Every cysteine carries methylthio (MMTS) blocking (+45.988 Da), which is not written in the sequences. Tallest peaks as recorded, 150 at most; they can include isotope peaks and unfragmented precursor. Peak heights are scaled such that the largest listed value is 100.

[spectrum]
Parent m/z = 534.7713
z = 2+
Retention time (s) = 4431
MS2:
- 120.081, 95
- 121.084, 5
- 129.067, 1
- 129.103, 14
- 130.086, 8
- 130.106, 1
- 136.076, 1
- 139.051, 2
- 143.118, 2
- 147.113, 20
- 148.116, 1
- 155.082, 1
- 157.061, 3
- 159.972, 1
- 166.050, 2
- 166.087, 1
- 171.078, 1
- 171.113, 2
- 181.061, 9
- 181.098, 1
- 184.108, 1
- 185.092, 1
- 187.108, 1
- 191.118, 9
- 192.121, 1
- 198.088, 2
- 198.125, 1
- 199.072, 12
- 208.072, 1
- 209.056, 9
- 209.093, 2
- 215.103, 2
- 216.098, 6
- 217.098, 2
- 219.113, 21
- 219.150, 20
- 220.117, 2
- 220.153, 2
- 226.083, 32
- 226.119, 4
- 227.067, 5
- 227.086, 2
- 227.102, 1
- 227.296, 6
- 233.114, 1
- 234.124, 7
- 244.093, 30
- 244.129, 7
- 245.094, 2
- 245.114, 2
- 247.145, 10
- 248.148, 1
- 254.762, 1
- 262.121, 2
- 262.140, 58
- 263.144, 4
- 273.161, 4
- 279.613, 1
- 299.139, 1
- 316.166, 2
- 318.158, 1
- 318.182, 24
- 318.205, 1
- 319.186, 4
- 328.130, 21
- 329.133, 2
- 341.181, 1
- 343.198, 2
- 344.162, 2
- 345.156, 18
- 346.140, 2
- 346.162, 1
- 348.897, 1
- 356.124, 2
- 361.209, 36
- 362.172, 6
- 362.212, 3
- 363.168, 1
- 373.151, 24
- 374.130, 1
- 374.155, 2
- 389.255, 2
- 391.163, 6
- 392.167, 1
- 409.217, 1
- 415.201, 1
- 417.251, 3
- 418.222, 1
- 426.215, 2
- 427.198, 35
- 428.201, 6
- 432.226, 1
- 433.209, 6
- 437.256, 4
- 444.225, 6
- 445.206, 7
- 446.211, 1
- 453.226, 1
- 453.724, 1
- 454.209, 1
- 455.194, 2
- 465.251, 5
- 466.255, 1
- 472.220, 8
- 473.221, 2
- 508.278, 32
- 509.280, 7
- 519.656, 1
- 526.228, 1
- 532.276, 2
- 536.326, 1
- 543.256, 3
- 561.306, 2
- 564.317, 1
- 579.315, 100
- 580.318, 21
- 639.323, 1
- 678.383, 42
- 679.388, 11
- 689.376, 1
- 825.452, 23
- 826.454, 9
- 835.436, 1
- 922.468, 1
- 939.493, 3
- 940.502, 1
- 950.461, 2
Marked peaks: 120.081 imm F, 121.084 imm F iso1, 129.103 y(1)-H2O, 130.086 y(1)-NH3, 130.106 y(1)-H2O iso1, 143.118 internal-VA-CO, 147.113 y(1), 148.116 y(1) iso1, 171.113 internal-VA, 187.108 internal-VD-CO, 191.118 internal-AF-CO, 192.121 internal-AF-CO iso1, 215.103 internal-VD, 216.098 a(2), 219.113 internal-AF, 219.150 internal-FV-CO, 220.117 internal-AF iso1, 220.153 internal-FV-CO iso1, 226.083 b(2)-H2O, 227.067 b(2)-NH3, 227.086 b(2)-H2O iso1, 234.124 internal-NF-CO, 244.093 b(2), 244.129 y(2)-H2O, 245.094 b(2) iso1, 245.114 y(2)-NH3, 247.145 internal-FV, 248.148 internal-FV iso1, 262.121 internal-NF, 262.140 y(2), 263.144 y(2) iso1, 318.182 internal-FVA, 319.186 internal-FVA iso1, 343.198 y(3)-H2O, 361.209 y(3), 362.172 internal-FVD, 362.212 y(3) iso1, 363.168 a(3), 373.151 b(3)-H2O, 374.155 b(3)-H2O iso1, 391.163 b(3), 392.167 b(3) iso1, 417.251 internal-VAFV, 432.226 internal-NFVA, 433.209 internal-AFVD, 465.251 internal-FVAF, 466.255 internal-FVAF iso1, 472.220 b(4)-H2O, 473.221 b(4)-H2O iso1, 508.278 y(4), 509.280 y(4) iso1, 543.256 b(5)-H2O, 561.306 y(5)-H2O, 579.315 y(5), 580.318 y(5) iso1, 678.383 y(6), 679.388 y(6) iso1, 825.452 y(7), 826.454 y(7) iso1, 922.468 y(8)-NH3, 939.493 y(8), 940.502 y(8) iso1
Ranking: {"ENFVAFVDK": "very strong"}
Calculated mass: 1067.5288 Da
Intensity explained: 79%
Bond coverage: 8 of 8
Source protein: Albumin (ALB, P02769)
Organism: Bos taurus
Observed mass: 1067.528 Da
Peptide ends: one end was not made by the enzyme
Residues the ladder does not order: none

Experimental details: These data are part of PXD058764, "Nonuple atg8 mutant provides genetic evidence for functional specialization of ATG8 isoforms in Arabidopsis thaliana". The biological source of the sample is Arabidopsis thaliana. Conditions of this sample: strain: Col-0; material: seedlings, 7-day-old; extract: streptavidin pull-down of biotinylated proteins, on-bead trypsin digest. Digestion was done with trypsin. Peptides were fragmented with HCD and the spectra were recorded on Orbitrap Exploris 480.